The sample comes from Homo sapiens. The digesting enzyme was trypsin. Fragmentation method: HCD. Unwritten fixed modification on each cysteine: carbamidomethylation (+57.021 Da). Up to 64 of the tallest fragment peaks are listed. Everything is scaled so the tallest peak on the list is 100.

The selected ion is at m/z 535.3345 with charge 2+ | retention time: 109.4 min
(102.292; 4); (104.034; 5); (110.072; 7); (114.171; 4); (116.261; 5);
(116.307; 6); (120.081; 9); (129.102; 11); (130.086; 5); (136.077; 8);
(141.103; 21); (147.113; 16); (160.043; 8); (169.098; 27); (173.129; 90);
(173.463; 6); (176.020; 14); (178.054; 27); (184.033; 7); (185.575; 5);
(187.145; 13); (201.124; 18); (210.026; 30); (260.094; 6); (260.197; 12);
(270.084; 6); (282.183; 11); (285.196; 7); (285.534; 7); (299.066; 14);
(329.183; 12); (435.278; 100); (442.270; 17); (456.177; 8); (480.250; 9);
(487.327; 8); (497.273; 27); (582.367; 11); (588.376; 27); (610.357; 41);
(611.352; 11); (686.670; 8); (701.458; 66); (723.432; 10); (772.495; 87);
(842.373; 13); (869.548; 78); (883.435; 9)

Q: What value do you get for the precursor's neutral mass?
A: In daltons, 1068.654, from (m/z − 1.00728) × 2.

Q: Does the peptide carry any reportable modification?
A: No, there is none to report.

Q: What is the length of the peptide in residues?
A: 10 amino acid residues.

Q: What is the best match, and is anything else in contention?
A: SLPALTNIIK, 0.99

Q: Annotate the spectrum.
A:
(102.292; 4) ?; (104.034; 5) ?; (110.072; 7) ?; (114.171; 4) ?; (116.261; 5) ?;
(116.307; 6) ?; (120.081; 9) ?; (129.102; 11) y1-H2O; (130.086; 5) y1-NH3; (136.077; 8) ?;
(141.103; 21) int. PA-CO; (147.113; 16) y1; (160.043; 8) ?; (169.098; 27) int. PA; (173.129; 90) a2;
(173.463; 6) ?; (176.020; 14) ?; (178.054; 27) ?; (184.033; 7) ?; (185.575; 5) ?;
(187.145; 13) ?; (201.124; 18) b2; (210.026; 30) ?; (260.094; 6) ?; (260.197; 12) y2;
(270.084; 6) ?; (282.183; 11) int. LPA; (285.196; 7) ?; (285.534; 7) ?; (299.066; 14) ?;
(329.183; 12) int. LTN; (435.278; 100) y8++; (442.270; 17) int. LTNI; (456.177; 8) ?; (480.250; 9) ?;
(487.327; 8) y4; (497.273; 27) int. PALTN; (582.367; 11) ?; (588.376; 27) y5; (610.357; 41) int. PALTNI;
(611.352; 11) ?; (686.670; 8) ?; (701.458; 66) y6; (723.432; 10) ?; (772.495; 87) y7;
(842.373; 13) ?; (869.548; 78) y8; (883.435; 9) ?